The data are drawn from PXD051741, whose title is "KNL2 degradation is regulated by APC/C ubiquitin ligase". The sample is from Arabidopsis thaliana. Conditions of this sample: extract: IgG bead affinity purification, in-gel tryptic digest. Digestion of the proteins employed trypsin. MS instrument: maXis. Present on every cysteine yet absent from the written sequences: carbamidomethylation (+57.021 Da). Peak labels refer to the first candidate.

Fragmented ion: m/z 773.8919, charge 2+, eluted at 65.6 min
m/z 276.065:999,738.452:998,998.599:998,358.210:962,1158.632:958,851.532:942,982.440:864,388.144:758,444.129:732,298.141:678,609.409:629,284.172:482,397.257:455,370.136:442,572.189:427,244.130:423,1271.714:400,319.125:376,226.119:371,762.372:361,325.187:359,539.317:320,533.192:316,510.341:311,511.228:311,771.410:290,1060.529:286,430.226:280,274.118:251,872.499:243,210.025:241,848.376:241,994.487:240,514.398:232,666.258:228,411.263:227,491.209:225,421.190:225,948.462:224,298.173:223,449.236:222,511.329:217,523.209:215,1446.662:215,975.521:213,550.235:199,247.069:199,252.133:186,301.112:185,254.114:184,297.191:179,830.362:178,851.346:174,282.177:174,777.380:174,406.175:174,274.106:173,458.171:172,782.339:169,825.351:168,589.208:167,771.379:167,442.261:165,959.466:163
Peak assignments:
b2 276.07
y2 284.17
y3 397.26
internal LCF 421.19
y4 510.34
internal CFIE 550.24
y5 609.41
y6 738.45
y7 851.53
y8 998.60
y9 1158.63
y10 1271.71
Putative IDs:
#1 DCLCFIEVILHK: 0.99
PTMs: only the fixed ones; Formula: C69H111N17O19S2; Precursor mass error: +0.6 ppm; Backbone bonds with an ion: 9 of 11; Residues the ladder does not order: D1-C2, H11-K12